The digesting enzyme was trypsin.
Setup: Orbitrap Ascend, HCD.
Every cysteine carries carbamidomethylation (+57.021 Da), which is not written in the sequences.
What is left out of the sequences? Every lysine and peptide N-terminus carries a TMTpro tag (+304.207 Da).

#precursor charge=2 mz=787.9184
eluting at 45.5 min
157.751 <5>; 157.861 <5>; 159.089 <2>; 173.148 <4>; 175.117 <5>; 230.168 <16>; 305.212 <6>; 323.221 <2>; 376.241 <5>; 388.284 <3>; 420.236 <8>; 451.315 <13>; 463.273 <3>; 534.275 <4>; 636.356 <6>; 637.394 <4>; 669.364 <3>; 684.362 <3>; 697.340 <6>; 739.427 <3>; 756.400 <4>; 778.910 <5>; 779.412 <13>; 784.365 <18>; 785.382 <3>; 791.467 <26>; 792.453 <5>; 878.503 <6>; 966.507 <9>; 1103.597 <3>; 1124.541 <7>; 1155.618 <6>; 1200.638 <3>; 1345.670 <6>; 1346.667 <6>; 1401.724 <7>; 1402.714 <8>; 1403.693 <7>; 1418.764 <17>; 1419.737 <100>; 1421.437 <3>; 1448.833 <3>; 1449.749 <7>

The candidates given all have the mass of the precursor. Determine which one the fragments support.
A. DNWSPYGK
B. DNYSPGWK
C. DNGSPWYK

Answer: B

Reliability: 99%
Assigned peaks: y(1) = 451.315; y(2) = 637.394; y(4) = 791.467; y(5) = 878.503; y(7) = 1155.618; b(1) = 420.236; b(2) = 534.275; b(3) = 697.340; b(4) = 784.365; b(7) = 1124.541; a(3) = 669.364; precursor-H2O++ = 778.910; precursor-NH3++ = 779.412; immonium W = 159.089; whole tag = 305.212